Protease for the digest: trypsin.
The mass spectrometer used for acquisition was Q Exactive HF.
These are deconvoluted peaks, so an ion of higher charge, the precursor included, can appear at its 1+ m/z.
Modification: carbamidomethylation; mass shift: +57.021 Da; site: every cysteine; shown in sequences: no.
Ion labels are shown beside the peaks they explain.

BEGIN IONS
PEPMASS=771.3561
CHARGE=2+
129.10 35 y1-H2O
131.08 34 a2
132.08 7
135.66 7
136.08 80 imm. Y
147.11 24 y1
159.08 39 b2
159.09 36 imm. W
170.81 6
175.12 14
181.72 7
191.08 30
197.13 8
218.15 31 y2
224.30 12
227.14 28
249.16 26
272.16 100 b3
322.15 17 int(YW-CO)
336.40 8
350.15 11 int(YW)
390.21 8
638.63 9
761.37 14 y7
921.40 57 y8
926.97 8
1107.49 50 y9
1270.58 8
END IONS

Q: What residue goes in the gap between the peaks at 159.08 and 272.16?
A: Measured gap 113.08 versus residue mass 113.08: a match to leucine or isoleucine (L/I).

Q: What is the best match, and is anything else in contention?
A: SAIYWCNDNTVAK
Probability: 99%

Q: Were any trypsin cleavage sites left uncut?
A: No, none.

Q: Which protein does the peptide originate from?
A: Secreted protein (SMACR_08234, A0A8S8ZGS9), residues 148 to 160.

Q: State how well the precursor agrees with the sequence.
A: m/z calculated: 771.3563. Resulting error: -0.2 ppm.

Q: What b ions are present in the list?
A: b2 and b3.